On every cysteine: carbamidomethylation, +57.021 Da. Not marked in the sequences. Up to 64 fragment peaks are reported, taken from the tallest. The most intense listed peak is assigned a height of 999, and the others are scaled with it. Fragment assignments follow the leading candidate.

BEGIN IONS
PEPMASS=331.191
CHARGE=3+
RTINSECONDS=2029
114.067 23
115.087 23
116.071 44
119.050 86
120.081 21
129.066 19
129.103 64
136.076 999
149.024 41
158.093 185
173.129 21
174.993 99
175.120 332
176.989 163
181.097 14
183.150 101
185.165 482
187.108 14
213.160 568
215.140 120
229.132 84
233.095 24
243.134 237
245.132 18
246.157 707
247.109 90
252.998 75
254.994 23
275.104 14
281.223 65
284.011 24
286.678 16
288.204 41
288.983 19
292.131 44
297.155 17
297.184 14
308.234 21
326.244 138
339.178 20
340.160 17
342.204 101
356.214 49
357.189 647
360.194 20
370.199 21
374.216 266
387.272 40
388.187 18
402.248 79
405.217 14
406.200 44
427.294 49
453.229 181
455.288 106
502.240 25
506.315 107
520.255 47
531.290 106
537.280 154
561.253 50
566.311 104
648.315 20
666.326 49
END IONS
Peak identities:
175.12  y1
246.16  y2
374.22  y3
537.28  y4
666.33  y5
213.16  b2
326.24  b3
455.29  b4
158.09  y1-NH3
229.13  y2-NH3
357.19  y3-NH3
520.26  y4-NH3
648.32  y5-H2O
308.23  b3-H2O
185.17  a2
427.29  a4
215.14  internal-LE-CO
243.13  internal-LE
292.13  internal-YQ
342.20  internal-VLE
388.19  internal-LEY-H2O
406.20  internal-LEY
136.08  imm. Y
Match: LVLEYQAR
Match probability: 99%
Formula: C45H74N12O13 | Explained intensity: 73% | Protein match: Disabled homolog 2-interacting protein (DAB2IP, Q5VWQ8) | Residues: 1073-1080 | Order not shown by the fragments: L1-V2

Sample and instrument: Sample from Homo sapiens. Digestion enzyme: trypsin. Fragmentation mode: HCD.